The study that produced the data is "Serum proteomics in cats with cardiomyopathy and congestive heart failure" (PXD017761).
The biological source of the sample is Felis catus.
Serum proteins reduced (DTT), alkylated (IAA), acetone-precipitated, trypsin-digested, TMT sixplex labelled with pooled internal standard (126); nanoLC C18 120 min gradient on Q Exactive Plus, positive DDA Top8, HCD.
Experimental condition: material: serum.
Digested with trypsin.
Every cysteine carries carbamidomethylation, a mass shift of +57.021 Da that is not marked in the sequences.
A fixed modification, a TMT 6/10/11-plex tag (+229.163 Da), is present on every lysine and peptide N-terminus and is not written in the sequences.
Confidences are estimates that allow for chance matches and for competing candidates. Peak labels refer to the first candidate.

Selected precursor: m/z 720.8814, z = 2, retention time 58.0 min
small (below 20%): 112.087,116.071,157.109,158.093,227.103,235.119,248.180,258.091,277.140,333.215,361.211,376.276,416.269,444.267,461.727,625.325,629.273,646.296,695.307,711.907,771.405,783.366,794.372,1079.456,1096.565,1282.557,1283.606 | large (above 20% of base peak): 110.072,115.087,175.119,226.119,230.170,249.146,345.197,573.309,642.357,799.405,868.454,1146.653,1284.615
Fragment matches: 175.119 -> y1; 642.357 -> y5; 771.405 -> y6; 868.454 -> y7; 1096.565 -> y9; 345.197 -> b1; 444.267 -> b2; 573.309 -> b3; 799.405 -> b5; 157.109 -> y1-H2O; 158.093 -> y1-NH3; 625.325 -> y5-NH3; 416.269 -> a2; 226.119 -> int(PQ); 227.103 -> int(EP); 112.087 -> immonium R-NH3; 230.170 -> cleaved tag
Proposed peptides:
- DVEPEPQLER [99%]
Modifications: only the fixed ones
Molecular formula: C59[13C]4H102N15[15N]O22
Calculated mass: 1439.7459 Da
Protein's organism: Felis catus
Observed mass: 1439.748 Da
Peptide ends: one end was not made by the enzyme
Stretches of unproven order: P6-E9